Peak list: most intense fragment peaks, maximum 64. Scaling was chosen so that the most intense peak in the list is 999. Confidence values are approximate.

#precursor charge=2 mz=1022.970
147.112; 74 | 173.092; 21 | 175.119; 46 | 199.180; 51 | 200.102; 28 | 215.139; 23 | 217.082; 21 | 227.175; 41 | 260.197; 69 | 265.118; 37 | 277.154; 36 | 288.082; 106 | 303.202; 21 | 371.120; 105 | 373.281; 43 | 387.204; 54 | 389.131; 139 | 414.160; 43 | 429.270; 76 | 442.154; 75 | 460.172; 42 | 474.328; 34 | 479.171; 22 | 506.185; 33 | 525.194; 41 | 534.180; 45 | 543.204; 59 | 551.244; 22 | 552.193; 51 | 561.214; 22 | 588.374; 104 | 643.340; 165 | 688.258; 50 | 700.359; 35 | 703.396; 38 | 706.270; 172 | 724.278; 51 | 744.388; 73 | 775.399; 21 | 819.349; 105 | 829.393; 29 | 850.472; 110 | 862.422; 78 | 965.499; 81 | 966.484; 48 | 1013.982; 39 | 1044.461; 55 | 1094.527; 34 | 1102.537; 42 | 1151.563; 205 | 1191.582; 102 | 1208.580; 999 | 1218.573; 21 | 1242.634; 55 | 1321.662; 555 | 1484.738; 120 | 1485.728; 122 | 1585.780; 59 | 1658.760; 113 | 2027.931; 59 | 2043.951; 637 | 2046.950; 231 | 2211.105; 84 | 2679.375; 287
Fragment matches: 147.112 y1 +K; 260.197 y2 +L; 373.281 y3 +L; 474.328 y4 +T; 588.374 y5 +N; 703.396 y6 +D; 850.472 y7 +F; 965.499 y8 +D; 1094.527 y9 +E; 1151.563 y10 +G; 1208.580 y11 +G; 1321.662 y12 +L; 1484.738 y13 +Y; 1585.780 y14 +T; 173.092 b2 +AT; 460.172 b5 +N(deam)GD; 561.214 b6 +T; 724.278 b7 +Y; 442.154 b5-H2O; 543.204 b6-H2O; 706.270 b7-H2O; 819.349 b8-H2O; 1013.982 precursor-H2O++; 199.180 int. LL-CO; 215.139 int. TL; 217.082 int. TN(deam); 227.175 int. LL; 265.118 int. TY; 277.154 int. YL; 288.082 int. N(deam)GD; 389.131 int. TN(deam)GD
Top candidate: ATN(deam)GDTYLGGEDFDNTLLK
Est. probability: 95%
Modifications: deamidation on N3; Elemental formula: C88H133N21O35; Theoretical neutral mass: 2043.9273 Da; Share of listed intensity explained: 55%; Bond coverage: 15 of 18; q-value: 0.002; From protein: Stress-70 protein, mitochondrial (NEMVEDRAFT_v1g86017, A7RLN7); Residues: 225-243; Organism: Nematostella vectensis; Observed mass: 2043.925 Da

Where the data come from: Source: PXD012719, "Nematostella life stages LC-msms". Sample source (organism): Nematostella vectensis. The proteins underwent trypsin digestion. These spectra were measured on Q Exactive. Fragment m/z values are singly charged equivalents where a charge could be assigned, and as recorded otherwise.